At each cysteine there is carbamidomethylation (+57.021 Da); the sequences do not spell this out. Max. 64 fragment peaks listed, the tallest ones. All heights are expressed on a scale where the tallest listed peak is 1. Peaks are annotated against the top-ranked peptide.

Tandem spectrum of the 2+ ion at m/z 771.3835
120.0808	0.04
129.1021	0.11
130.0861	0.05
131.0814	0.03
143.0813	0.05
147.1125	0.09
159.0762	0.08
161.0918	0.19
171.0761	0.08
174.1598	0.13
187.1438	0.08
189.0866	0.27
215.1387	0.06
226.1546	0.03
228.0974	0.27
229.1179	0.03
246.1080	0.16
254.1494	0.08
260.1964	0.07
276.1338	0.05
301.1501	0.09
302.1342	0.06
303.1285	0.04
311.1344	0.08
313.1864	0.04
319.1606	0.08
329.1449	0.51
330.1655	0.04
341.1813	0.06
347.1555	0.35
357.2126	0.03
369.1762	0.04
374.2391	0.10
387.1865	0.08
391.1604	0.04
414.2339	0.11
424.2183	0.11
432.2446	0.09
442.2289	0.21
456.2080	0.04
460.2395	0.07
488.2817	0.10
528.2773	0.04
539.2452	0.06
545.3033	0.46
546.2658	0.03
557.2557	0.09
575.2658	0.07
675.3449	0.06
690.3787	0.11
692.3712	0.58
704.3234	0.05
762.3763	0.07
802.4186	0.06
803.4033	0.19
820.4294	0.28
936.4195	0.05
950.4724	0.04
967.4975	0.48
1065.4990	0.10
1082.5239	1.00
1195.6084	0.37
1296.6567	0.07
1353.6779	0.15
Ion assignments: Imm-F 120.0808 | y1-H2O 129.1021 | y1-NH3 130.0861 | internal GT-CO 131.0814 | y1 147.1125 | internal GT 159.0762 | a2 161.0918 | b2-H2O 171.0761 | internal TI-CO 187.1438 | b2 189.0866 | internal TI 215.1387 | b3-H2O 228.0974 | internal ID 229.1179 | b3 246.1080 | y2 260.1964 | internal FQ 276.1338 | a4 319.1606 | b4-H2O 329.1449 | internal TID 330.1655 | b4 347.1555 | y3-NH3 357.2126 | y3 374.2391 | internal GTID 387.1865 | internal DFQ 391.1604 | a5 432.2446 | b5-H2O 442.2289 | b5 460.2395 | y4 488.2817 | y5-NH3 528.2773 | y5 545.3033 | b6-H2O 557.2557 | b6 575.2658 | y6-NH3 675.3449 | y6 692.3712 | b7-H2O 704.3234 | parent-H2O++ 762.3763 | y7-NH3 803.4033 | y7 820.4294 | y8-NH3 950.4724 | y8 967.4975 | y9-NH3 1065.4990 | y9 1082.5239 | y10 1195.6084 | y11 1296.6567 | y12 1353.6779
Suggested sequence: TSGTIDFQFGNNLK
Reliability: 99%
Monoisotopic mass: 1540.7522 Da | Mass error: +0.2 ppm | Bonds covered: 12 of 13 | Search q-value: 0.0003 | Source protein: Secreted aspartic protease 5 (SAP5, P43094) | Position in protein: 334-347 | Precursor neutral mass: 1540.752 Da | Residues the ladder does not order: T1-S2

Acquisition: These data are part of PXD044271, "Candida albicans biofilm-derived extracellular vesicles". The sample was taken from Candida albicans. The sample: strain: SC5314; material: biofilm-derived extracellular vesicles; medium: RPMI 1640 with HEPES; time: 48 h biofilm growth. The enzyme used for digestion was trypsin. What were the spectra measured on? Q Exactive HF.